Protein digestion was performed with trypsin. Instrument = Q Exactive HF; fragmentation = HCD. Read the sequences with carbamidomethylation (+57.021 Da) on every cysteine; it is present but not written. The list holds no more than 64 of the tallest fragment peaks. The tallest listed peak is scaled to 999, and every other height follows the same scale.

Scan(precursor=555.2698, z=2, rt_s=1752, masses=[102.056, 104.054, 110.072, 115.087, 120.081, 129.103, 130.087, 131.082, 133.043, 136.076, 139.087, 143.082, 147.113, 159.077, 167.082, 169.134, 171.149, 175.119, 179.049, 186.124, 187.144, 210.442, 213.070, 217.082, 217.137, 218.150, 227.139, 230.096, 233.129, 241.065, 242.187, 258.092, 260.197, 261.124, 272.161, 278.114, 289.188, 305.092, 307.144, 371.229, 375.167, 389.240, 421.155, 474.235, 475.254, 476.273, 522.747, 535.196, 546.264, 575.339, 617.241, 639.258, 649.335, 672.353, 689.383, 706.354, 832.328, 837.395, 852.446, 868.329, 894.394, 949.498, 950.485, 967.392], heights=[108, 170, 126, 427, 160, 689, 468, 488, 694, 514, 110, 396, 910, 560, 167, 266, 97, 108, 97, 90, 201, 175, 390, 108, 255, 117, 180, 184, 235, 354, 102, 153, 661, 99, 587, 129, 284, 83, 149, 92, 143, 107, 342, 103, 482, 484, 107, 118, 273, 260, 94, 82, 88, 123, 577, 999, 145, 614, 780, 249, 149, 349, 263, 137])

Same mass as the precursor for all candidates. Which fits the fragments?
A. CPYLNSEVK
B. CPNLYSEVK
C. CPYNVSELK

C, sequence CPYNVSELK.

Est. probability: 99%
Interpreted peaks:
| m/z | ion |
|---|---|
| 102.056 | Imm-E |
| 129.103 | y1-18 |
| 130.087 | y1-17 |
| 133.043 | a1 |
| 136.076 | Imm-Y |
| 147.113 | y1 |
| 217.082 | SE internal |
| 230.096 | a2 |
| 233.129 | PY-28 internal |
| 242.187 | y2-18 |
| 258.092 | b2 |
| 260.197 | y2 |
| 261.124 | PY internal |
| 278.114 | YN internal |
| 371.229 | y3-18 |
| 375.167 | PYN internal |
| 389.240 | y3 |
| 421.155 | b3 |
| 474.235 | PYNV internal |
| 475.254 | y8^2 |
| 476.273 | y4 |
| 535.196 | b4 |
| 546.264 | parent-18^2 |
| 575.339 | y5 |
| 617.241 | b5-17 |
| 672.353 | y6-17 |
| 689.383 | y6 |
| 832.328 | b7-18 |
| 852.446 | y7 |
| 949.498 | y8 |